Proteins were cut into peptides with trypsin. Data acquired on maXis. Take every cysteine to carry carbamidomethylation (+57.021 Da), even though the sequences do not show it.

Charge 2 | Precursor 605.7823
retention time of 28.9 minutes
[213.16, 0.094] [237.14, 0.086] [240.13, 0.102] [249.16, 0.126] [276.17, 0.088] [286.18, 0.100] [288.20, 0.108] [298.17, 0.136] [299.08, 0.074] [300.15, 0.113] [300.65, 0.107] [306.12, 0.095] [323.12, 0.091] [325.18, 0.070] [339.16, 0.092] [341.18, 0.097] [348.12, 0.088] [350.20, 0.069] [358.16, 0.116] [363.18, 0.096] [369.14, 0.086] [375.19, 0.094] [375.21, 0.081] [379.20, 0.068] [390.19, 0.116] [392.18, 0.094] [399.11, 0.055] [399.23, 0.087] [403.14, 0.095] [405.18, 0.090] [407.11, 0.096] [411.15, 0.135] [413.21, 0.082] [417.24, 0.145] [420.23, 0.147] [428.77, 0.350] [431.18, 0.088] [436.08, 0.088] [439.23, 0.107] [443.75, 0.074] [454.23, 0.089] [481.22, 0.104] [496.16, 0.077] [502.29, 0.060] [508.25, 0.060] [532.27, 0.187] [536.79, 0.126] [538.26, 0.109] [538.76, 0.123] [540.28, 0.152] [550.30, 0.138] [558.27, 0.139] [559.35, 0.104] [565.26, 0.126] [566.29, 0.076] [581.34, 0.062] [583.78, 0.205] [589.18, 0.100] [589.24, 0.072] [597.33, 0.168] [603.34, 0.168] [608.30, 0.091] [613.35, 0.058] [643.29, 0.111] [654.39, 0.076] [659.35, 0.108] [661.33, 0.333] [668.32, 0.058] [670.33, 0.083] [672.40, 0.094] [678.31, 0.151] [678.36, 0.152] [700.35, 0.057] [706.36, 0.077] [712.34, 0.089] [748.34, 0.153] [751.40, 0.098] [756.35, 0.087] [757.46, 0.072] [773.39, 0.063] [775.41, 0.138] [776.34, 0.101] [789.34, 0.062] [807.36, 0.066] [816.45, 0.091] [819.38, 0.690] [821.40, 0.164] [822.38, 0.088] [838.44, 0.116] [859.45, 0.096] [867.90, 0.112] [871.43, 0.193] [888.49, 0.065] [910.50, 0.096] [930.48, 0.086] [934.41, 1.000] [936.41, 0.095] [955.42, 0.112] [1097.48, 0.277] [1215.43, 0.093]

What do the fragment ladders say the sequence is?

Given a precursor m/z of 605.7823 and a charge of 2+, the neutral mass equals 1209.550 Da.

In the y series, reading runs from the C-terminus and begins at water plus a proton (19.018):
y2 288.20: +269.18 = a gap consistent with L/I + R
y3 417.24: +129.04 = E
y4 532.27: +115.03 = D
y6 748.34: +216.07 = a gap consistent with D + T, or E + S
y7 819.38: +71.04 = A
y8 934.41: +115.03 = D
y9 1097.48: +163.07 = Y
Subtracting the last y ion from MH+: 113.08 = L/I

These steps get as far as LYDA[gap 216.07]DE[gap 269.18], leaving the gaps open. Any L could be I.

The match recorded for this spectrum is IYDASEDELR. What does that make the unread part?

- SE: calculated 216.075, observed 216.07
- LR: calculated 269.185, observed 269.18
Calculated mass 1209.551 Da; observed 1209.550 Da.

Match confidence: firm, 99%
Peak labels:
249.16  a2
288.20  y2
392.18  b3
399.23  y3-H2O
417.24  y3
532.27  y4
748.34  y6
819.38  y7
934.41  y8
1097.48  y9